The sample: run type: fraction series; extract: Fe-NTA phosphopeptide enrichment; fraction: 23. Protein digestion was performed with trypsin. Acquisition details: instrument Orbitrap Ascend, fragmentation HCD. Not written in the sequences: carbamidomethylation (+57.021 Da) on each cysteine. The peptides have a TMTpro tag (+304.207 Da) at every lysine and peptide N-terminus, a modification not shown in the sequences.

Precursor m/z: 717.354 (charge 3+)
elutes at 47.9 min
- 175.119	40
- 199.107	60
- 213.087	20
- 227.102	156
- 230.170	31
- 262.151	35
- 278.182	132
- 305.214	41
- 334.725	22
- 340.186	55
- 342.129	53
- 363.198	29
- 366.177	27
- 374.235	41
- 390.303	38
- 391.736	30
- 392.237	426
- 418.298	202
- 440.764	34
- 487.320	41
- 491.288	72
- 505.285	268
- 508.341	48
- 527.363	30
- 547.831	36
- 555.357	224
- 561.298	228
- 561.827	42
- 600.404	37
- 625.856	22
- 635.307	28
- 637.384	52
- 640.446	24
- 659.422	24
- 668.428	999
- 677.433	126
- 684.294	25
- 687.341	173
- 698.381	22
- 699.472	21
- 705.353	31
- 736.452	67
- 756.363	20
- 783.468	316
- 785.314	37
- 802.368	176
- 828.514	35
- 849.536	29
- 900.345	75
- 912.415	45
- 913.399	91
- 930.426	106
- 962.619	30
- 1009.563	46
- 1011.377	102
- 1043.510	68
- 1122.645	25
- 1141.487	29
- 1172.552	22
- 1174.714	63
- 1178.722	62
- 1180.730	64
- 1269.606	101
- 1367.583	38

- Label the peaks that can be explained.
  392.237 b4++, 783.468 b4, 505.285 b6++, 561.298 y5, 555.357 b2, 418.298 b1, 802.368 y8-H3PO4, 687.341 y7-H3PO4, 227.102 internal-PE, 278.182 b2++, 930.426 y9-H3PO4, 1011.377 y9-NH3, 1269.606 y12-H3PO4, 900.345 y8, 1043.510 y10-H3PO4, 199.107 internal-PT, 340.186 internal-PEI, 342.129 internal-DPE, 1009.563 b6, 561.827 b7++, 305.214 whole tag, 175.119 y1, 1367.583 y12, 390.303 a1, 785.314 y7, 262.151 y2, 440.764 b5++, 527.363 a2, 363.198 y3, 1141.487 y10, 635.307 y12-H3PO4++, 366.177 internal-HID, 1122.645 b7, 684.294 y12++, 640.446 a3, 625.856 b8++, 334.725 b3++, 1172.552 y11-H3PO4, 213.087 internal-DP

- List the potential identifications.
  IHIDPEIQDGS[+79.9663]PTTSR (prob. 99%)